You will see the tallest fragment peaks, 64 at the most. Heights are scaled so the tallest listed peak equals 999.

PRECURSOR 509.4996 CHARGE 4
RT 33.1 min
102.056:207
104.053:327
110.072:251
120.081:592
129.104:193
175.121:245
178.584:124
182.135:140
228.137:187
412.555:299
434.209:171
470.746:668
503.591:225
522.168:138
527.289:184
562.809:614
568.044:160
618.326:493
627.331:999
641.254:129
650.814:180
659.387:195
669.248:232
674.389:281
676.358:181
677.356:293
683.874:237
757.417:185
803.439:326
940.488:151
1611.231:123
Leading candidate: M(ox)NMEFIEAIHELEKER
Confidence: 70%
Lower-ranked matches: MNM(ox)EFIEAIHELEKER (30%)
Protein match: Transcription termination/antitermination protein NusA (nusA, A0A8S0X0F1) | Protein positions: 1-16 | Protein's organism: Acididesulfobacillus acetoxydans
Ions assigned (best match):
627.331 y10^2+
470.746 y7^2+
562.809 y9^2+
120.081 immonium F
618.326 y10-18^2+
104.053 immonium M
803.439 y6
674.389 y5
110.072 immonium H
175.121 y1
683.874 y11^2+
669.248 b5
102.056 immonium E
757.417 y12^2+
527.289 y8^2+
940.488 y7
522.168 b4

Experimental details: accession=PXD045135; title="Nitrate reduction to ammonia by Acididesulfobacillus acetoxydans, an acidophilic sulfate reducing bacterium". Sample species: Acididesulfobacillus acetoxydans. Recorded for this sample: strain: DSM 29876; material: cells; medium: anoxic basal medium with glycerol and yeast extract; time: mid-exponential phase; treatment: nitrate as electron acceptor (20 mM nitrate). Proteolysis was carried out with trypsin. Spectra were acquired by HCD fragmentation; the instrument was Orbitrap Exploris 480.